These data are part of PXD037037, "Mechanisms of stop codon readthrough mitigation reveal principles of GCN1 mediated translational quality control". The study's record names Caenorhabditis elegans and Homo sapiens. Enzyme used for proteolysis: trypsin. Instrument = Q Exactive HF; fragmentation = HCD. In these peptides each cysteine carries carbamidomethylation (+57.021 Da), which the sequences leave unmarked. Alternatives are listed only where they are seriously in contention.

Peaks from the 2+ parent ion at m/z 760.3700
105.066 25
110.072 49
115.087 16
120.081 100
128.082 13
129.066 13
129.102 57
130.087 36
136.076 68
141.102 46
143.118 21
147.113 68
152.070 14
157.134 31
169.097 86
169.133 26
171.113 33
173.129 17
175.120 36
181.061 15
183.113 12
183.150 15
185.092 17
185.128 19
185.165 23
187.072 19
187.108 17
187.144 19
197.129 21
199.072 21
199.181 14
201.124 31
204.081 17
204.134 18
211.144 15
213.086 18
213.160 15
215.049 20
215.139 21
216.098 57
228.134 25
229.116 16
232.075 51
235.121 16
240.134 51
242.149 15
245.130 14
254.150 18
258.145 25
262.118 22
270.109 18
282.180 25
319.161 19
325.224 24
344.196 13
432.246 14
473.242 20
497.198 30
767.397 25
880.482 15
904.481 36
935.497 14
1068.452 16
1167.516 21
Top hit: ACFNFITYQVEK (probable)
Mods: only the fixed ones | Elemental formula: C70H102N16O20S | Share of listed intensity explained: 27% | Bonds covered: 4 of 11 | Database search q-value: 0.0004 | Protein: Uncharacterized protein mtre-1 (mtre-1, Q09347) | Protein positions: 96-107 | Order not shown by the fragments: A1-C2, F3-F5, T7-E11
Assigned peaks: 120.081 -> immonium F; 129.102 -> y1-H2O; 130.087 -> y1-NH3; 136.076 -> immonium Y; 147.113 -> y1; 204.081 -> a2; 232.075 -> b2; 258.145 -> y2-H2O; 767.397 -> y6; 880.482 -> y7